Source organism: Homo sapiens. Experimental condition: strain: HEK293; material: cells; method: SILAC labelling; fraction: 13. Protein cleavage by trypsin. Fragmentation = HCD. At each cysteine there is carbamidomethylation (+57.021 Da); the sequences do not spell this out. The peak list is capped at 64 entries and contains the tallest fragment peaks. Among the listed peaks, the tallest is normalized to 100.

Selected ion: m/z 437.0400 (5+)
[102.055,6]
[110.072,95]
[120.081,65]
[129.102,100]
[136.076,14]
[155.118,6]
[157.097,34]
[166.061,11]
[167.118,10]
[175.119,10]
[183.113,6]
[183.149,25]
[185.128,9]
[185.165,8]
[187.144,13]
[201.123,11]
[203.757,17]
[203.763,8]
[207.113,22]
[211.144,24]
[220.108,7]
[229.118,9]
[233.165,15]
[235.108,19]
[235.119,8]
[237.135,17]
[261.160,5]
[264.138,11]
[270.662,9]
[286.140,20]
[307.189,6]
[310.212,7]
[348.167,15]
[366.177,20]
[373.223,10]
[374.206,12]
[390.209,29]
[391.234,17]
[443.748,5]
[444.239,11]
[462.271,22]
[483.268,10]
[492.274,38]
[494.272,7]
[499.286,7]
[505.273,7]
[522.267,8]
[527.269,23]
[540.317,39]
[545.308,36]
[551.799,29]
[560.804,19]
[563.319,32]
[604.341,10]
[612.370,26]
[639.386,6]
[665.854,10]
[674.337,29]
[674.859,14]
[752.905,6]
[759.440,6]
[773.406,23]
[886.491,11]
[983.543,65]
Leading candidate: KYVATLGVEVHPLVFHTNR at M+1
How sure: highly likely
Modified residues: none | Formula: C101H158N28O26 | Monoisotopic mass: 2179.1902 Da | Cleavages seen: 14 of 18 | Taxon: Homo sapiens | Order not shown by the fragments: K1-V3, E9-V10, T17-N18
Assigned peaks:
  102.06 immonium E
  110.07 immonium H
  120.08 immonium F
  129.10 internal GV-28
  136.08 immonium Y
  157.10 internal GV
  175.12 y1
  183.15 internal PL-28
  201.12 internal VE-28
  211.14 internal PL
  229.12 internal VE
  235.12 internal HP
  237.14 internal VH
  264.14 y4^2+
  286.14 internal GVE
  310.21 internal PLV
  348.17 internal EVH-18
  366.18 internal EVH
  373.22 b3-18
  374.21 y9^3+
  390.21 y3
  391.23 b3
  443.75 y7^2+
  462.27 b4
  483.27 y12^3+
  492.27 y8^2+
  527.27 y4
  545.31 b5-18
  551.80 y9-18^2+
  560.80 y9^2+
  563.32 b5
  665.85 y11-18^2+
  674.34 y5
  674.86 y11^2+
  752.91 y13^2+
  773.41 y6
  886.49 y7
  983.54 y8